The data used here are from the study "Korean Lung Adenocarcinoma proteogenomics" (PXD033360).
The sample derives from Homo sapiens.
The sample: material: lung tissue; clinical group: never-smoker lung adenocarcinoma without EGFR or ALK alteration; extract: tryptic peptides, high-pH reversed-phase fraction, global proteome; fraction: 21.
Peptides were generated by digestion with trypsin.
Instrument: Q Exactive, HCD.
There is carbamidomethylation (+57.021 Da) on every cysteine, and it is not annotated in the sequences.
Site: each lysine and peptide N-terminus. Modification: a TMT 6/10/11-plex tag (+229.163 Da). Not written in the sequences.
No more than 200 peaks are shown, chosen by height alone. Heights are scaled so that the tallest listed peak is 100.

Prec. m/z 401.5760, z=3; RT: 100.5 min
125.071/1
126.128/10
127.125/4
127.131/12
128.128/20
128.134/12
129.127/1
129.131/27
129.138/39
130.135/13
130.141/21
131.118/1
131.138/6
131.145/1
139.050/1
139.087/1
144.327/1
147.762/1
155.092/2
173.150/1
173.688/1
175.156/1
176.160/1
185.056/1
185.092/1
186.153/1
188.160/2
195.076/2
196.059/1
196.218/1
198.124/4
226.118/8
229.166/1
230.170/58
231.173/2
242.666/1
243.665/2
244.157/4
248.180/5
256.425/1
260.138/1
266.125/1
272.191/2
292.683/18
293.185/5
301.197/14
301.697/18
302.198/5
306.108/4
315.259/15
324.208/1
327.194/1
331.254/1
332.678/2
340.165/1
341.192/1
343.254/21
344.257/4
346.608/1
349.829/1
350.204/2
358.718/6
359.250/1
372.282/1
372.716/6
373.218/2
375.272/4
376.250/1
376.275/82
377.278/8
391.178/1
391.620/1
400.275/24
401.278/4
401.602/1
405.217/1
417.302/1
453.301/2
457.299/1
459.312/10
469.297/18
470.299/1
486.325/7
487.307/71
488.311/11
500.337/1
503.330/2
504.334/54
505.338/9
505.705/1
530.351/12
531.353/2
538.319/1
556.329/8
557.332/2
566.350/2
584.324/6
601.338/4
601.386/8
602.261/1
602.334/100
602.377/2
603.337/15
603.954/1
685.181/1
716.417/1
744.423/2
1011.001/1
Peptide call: LGSDPQK (confidence 99%)
Matched intensity: 81%; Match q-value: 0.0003; Protein: Cytosolic non-specific dipeptidase (CNDP2, Q96KP4); Residues: 85-91; Organism: Homo sapiens; Neutral mass: 1201.706 Da; Stretches of unproven order: G2-S3
Assignments: 376.275 [y1+], 504.334 [y2+], 601.386 [y3+], 301.197 [y3++], 716.417 [y4+], 343.254 [b1+], 487.307 [b3+], 602.334 [b4+], 359.250 [y1-NH3+], 486.325 [y2-H2O+], 244.157 [y2-NH3++], 292.683 [y3-NH3++], 469.297 [b3-H2O+], 584.324 [b4-H2O+], 315.259 [a1+], 372.282 [a2+], 459.312 [a3+], 198.124 [int. PQ-CO], 226.118 [int. PQ], 230.170 [cleaved tag], 126.128 [reporter], 127.125 [reporter], 127.131 [reporter], 128.128 [reporter], 128.134 [reporter], 129.127 [reporter], 129.131 [reporter], 129.138 [reporter], 130.135 [reporter], 130.141 [reporter], 131.138 [reporter], 131.145 [reporter], 231.173 [cleaved tag 13C], 293.185 [y3-NH3++ 13C], 344.257 [b1+ 13C], 377.278 [y1+ 13C], 470.299 [b3-H2O+ 13C], 488.311 [b3+ 13C], 505.338 [y2+ 13C], 603.337 [b4+ 13C]